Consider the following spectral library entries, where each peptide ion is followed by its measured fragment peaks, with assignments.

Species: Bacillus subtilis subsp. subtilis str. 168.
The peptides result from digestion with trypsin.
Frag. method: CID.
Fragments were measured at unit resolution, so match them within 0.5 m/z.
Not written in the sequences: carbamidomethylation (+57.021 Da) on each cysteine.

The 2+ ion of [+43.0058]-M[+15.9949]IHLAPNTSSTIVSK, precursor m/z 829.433
1033.61: 100 = y10, 1104.67: 92 = y11, 807.85: 70, 797.63: 47, 1217.74: 32 = y12
554.33: 32 = b4, 625.40: 31 = b5, 678.08: 31 = y13++, 812.52: 29, 441.19: 27 = b3
1105.69: 23 = y11 isotope, 1034.67: 21 = y10 isotope, 808.57: 20, 811.50: 19, 786.48: 15
820.28: 13 = p-H2O++, 734.59: 13 = y14++, 788.89: 11, 526.31: 9 = a4, 798.80: 9
815.04: 8, 776.17: 8, 726.14: 8, 821.01: 7, 1015.71: 7 = y10-H2O
799.66: 7, 626.36: 7 = b5 isotope, 1086.89: 7, 561.31: 6, 777.12: 6
764.42: 6, 1325.71: 6 = b12, 1218.73: 6 = y12 isotope, 503.84: 6, 802.79: 5
666.52: 5, 490.40: 5, 583.35: 5, 769.57: 5, 971.93: 5
571.46: 5, 304.09: 5 = b2, 714.52: 5, 455.29: 5, 634.47: 5 = y6
608.43: 5, 553.43: 5, 763.24: 4, 1407.87: 4 = b13-NH3, 800.61: 4
588.69: 4, 1424.99: 4, 1307.79: 4 = b12-H2O, 768.37: 4, 813.83: 4
570.42: 4, 424.21: 4 = b3-NH3, 793.48: 4, 446.31: 4 = y4, 537.28: 4 = b4-NH3
1326.74: 4 = b12 isotope, 1354.90: 4 = y13, 1092.13: 4, 921.88: 4
Confidence: 90%

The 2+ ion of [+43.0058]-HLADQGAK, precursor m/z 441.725
433.20: 100 = p-H2O++, 420.23: 76, 702.46: 13 = y7, 589.38: 9 = y6, 403.22: 9 = y4
480.25: 4 = b4, 294.20: 3 = b2, 611.36: 3, 463.20: 3 = b4-NH3, 181.06: 3 = b1
518.28: 3 = y5, 724.46: 3, 411.47: 2, 610.43: 2, 496.35: 2
424.30: 2, 735.58: 2, 703.56: 1 = y7 isotope, 386.31: 1, 251.21: 1
590.47: 1 = y6 isotope, 153.10: 1, 736.47: 1, 158.07: 1, 348.19: 1
381.34: 1
Confidence: 90%

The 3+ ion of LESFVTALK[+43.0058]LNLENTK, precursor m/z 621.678
609.91: 100, 607.12: 90, 831.45: 77 = y7, 604.41: 66 = y5, 802.23: 60
718.61: 56 = y6, 491.32: 50 = y4, 514.50: 50, 599.99: 47, 603.32: 43
558.23: 43 = y9++, 593.74: 40 = y10++, 601.10: 39, 613.12: 37, 508.13: 33
602.10: 33, 811.00: 32 = y14++, 586.38: 31, 858.82: 30 = b15++, 362.25: 29 = y3
384.20: 29, 787.75: 29, 687.10: 28 = b12++, 313.19: 28, 612.18: 27
599.27: 26, 748.46: 26 = b7, 776.40: 25, 786.76: 25, 929.66: 24
548.52: 23, 747.30: 22, 701.53: 22, 243.22: 22 = b2, 928.77: 21
780.95: 21, 1095.75: 21, 608.06: 20, 549.58: 20, 1032.79: 19
635.91: 19, 572.38: 18, 590.94: 18, 455.51: 18, 584.47: 18
857.66: 18, 868.50: 17, 1015.67: 17, 789.68: 17, 793.46: 17
843.40: 17, 576.45: 16 = b5, 516.88: 16 = b9++, 524.35: 16, 751.38: 16 = b13++
1002.70: 16 = y8, 534.66: 15, 571.42: 15, 861.69: 15, 821.63: 15
981.73: 15, 716.90: 15, 955.76: 14, 580.51: 14
Confidence: 90%